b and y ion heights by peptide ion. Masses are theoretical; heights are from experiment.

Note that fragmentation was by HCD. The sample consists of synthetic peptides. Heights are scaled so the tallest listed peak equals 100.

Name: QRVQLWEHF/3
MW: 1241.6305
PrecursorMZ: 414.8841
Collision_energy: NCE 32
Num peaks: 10
166.086 74 y1
256.651 9 b4²⁺
285.167 16 b2
303.145 100 y2
384.235 49 b3
432.188 32 y3
512.294 44 b4
618.267 31 y4
625.378 12 b5
731.351 12 y5

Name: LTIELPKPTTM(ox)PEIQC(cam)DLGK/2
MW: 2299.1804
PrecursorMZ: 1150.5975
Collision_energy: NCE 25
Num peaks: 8
317.218 67 y3
457.266 67 b4
570.350 33 b5
865.926 100 y15²⁺
922.468 33 y16²⁺
1059.514 67 y9
1505.697 67 y13
1730.845 67 y15

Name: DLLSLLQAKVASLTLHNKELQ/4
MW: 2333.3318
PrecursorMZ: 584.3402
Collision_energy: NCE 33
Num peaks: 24
147.076 31 y1
229.118 100 b2
260.160 12 y2
342.202 12 b3
384.704 19 y6²⁺
429.234 4 b4
441.246 4 y7²⁺
491.769 8 y8²⁺
517.298 8 y4
560.653 4 y15³⁺
598.348 27 y16³⁺
627.346 8 y11²⁺
631.341 15 y5
636.042 23 y17³⁺
665.053 73 y18³⁺
676.880 8 y12²⁺
702.748 50 y19³⁺
740.928 12 y13²⁺
768.400 27 y6
776.446 19 y14²⁺
840.476 15 y15²⁺
881.484 8 y7
897.018 12 y16²⁺
982.532 8 y8

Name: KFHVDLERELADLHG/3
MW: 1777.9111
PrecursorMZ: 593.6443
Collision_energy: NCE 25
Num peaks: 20
213.098 35 y2
276.171 15 b2
326.182 59 y3
413.230 10 b3
441.209 2 y4
455.741 5 y8²⁺
512.298 5 b4
513.280 3 b8²⁺
520.262 1 y9²⁺
576.804 27 y10²⁺
577.801 7 b9²⁺
625.330 2 y6
627.325 11 b5
634.318 14 y11²⁺
669.862 2 b11²⁺
683.852 25 y12²⁺
727.375 100 b12²⁺
752.381 63 y13²⁺
783.917 55 b13²⁺
825.915 51 y14²⁺